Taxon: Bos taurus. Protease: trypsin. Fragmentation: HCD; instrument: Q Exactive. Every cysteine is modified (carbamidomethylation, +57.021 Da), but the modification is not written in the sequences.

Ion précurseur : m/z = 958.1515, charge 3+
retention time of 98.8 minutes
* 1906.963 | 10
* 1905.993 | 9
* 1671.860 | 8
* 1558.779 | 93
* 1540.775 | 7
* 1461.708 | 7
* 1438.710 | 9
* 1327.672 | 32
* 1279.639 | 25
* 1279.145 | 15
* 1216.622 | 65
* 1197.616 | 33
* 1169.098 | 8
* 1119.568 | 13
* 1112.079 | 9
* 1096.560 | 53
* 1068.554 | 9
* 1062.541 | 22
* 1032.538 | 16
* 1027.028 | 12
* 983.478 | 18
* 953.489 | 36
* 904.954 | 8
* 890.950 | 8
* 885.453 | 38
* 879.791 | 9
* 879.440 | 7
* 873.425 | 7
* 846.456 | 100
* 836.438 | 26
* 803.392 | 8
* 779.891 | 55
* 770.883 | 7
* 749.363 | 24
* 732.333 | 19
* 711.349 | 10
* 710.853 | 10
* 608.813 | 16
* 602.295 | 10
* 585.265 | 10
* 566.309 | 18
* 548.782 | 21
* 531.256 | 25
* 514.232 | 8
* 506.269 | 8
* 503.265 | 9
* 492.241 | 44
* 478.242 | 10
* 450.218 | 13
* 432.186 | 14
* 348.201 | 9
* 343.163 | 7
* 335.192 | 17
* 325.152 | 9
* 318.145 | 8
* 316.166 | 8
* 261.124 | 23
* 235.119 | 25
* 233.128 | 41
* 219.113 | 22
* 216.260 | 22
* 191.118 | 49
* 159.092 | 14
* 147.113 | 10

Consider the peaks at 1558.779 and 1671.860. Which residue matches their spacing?
Between the peaks lies a gap of 113.081, matching leucine or isoleucine (L/I), for which the residue mass is 113.084.

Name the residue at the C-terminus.
Lysine (K).

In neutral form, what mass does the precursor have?
Neutral mass: 2871.433 Da; formula: (m/z − 1.00728) × 3.

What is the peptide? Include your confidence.
AFPYGNVAFPHLPGSTPSWPSLVDTSK - 99%

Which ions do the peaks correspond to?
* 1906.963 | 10 unassigned
* 1905.993 | 9 unassigned
* 1671.860 | 8 y16
* 1558.779 | 93 y15
* 1540.775 | 7 y15-H2O
* 1461.708 | 7 unassigned
* 1438.710 | 9 unassigned
* 1327.672 | 32 y25²⁺
* 1279.639 | 25 y24²⁺ 13C
* 1279.145 | 15 y24²⁺
* 1216.622 | 65 y11
* 1197.616 | 33 y23²⁺
* 1169.098 | 8 y22²⁺
* 1119.568 | 13 y10
* 1112.079 | 9 y21²⁺
* 1096.560 | 53 unassigned
* 1068.554 | 9 unassigned
* 1062.541 | 22 unassigned
* 1032.538 | 16 y9
* 1027.028 | 12 y19²⁺
* 983.478 | 18 unassigned
* 953.489 | 36 y18²⁺
* 904.954 | 8 y17²⁺
* 890.950 | 8 unassigned
* 885.453 | 38 y25³⁺
* 879.791 | 9 unassigned
* 879.440 | 7 unassigned
* 873.425 | 7 unassigned
* 846.456 | 100 y8
* 836.438 | 26 y16²⁺
* 803.392 | 8 unassigned
* 779.891 | 55 y15²⁺
* 770.883 | 7 y15-H2O²⁺
* 749.363 | 24 b7
* 732.333 | 19 b7-NH3
* 711.349 | 10 unassigned
* 710.853 | 10 unassigned
* 608.813 | 16 y11²⁺
* 602.295 | 10 internal PYGNVA
* 585.265 | 10 unassigned
* 566.309 | 18 unassigned
* 548.782 | 21 unassigned
* 531.256 | 25 internal PYGNV
* 514.232 | 8 unassigned
* 506.269 | 8 unassigned
* 503.265 | 9 unassigned
* 492.241 | 44 unassigned
* 478.242 | 10 unassigned
* 450.218 | 13 y4
* 432.186 | 14 internal PYGN
* 348.201 | 9 internal PHL
* 343.163 | 7 internal PGST
* 335.192 | 17 y3
* 325.152 | 9 unassigned
* 318.145 | 8 internal PYG
* 316.166 | 8 b3
* 261.124 | 23 internal PY
* 235.119 | 25 internal PH
* 233.128 | 41 internal PY-CO
* 219.113 | 22 b2
* 216.260 | 22 unassigned
* 191.118 | 49 a2
* 159.092 | 14 unassigned
* 147.113 | 10 y1